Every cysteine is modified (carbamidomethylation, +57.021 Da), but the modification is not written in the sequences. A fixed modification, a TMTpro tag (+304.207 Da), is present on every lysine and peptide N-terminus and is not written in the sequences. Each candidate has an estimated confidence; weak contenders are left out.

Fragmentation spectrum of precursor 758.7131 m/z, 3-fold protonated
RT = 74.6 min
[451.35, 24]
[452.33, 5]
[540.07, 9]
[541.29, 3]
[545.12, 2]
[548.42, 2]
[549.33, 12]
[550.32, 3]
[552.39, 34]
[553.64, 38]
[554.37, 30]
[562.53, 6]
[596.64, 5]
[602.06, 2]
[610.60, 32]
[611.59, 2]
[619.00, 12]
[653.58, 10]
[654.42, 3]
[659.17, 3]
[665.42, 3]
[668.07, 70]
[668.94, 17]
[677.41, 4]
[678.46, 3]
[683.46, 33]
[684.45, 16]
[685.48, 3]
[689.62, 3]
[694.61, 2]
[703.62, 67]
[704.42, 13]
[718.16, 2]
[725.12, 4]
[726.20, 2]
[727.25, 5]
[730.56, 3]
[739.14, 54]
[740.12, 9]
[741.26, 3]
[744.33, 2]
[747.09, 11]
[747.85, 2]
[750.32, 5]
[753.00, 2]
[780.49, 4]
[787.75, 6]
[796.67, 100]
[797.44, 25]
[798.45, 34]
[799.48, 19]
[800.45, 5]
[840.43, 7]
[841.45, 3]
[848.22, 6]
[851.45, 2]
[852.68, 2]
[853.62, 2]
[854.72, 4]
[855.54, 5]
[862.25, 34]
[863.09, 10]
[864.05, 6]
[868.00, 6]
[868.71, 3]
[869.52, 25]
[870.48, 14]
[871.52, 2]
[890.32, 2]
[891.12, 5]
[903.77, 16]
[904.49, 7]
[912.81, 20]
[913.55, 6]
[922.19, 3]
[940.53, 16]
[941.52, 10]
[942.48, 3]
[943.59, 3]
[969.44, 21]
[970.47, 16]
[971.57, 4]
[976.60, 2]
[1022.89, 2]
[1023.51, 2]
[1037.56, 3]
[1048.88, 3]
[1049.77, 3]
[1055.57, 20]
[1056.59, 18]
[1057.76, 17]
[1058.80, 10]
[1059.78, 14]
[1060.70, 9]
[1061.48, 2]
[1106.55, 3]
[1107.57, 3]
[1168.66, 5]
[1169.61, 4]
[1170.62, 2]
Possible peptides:
1. EDQYEHLDAADMTK, 0.99
Calculated mass: 2273.1131 Da | Error: +1.9 ppm | Source protein: Heat shock 70 kDa protein 4 (Hspa4, O88600) | Location: 720-733 | Order not shown by the fragments: E1-D2
Ions assigned: 451.35: y1, 452.33: y1 M+1, 549.33: b2, 550.32: b2 M+1, 552.39: y2, 553.64: b6++, 610.60: b7++, 653.58: y9++, 665.42: y3-H2O, 668.07: b8++, 677.41: b3, 683.46: y3, 684.45: y3 M+1, 703.62: b9++, 739.14: b10++, 780.49: y4-H2O, 796.67: b11++, 798.45: y4, 840.43: b4, 841.45: b4 M+1, 851.45: y5-H2O, 862.25: b12++, 869.52: y5, 870.48: y5 M+1, 940.53: y6, 969.44: b5, 970.47: b5 M+1, 1055.57: y7, 1106.55: b6, 1168.66: y8

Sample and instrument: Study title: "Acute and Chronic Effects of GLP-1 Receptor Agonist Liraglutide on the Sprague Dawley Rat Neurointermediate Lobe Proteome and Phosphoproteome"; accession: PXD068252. Organism(s): Rattus norvegicus. Study of how the GLP-1 receptor agonist liraglutide changes the proteome and phosphoproteome of the rat neurointermediate lobe of the pituitary. Male and female rats received liraglutide or saline vehicle, either once (4 h) or daily for 14 days. Samples were TMT-labelled, pooled and fractionated. The sample: material: neurointermediate lobe of pituitary; strain: Sprague Dawley; fraction: 10. The digesting enzyme was trypsin. The instrument in this experiment was Orbitrap Fusion Lumos; ions were fragmented by CID. Expect fragment mass errors of up to 0.5 m/z.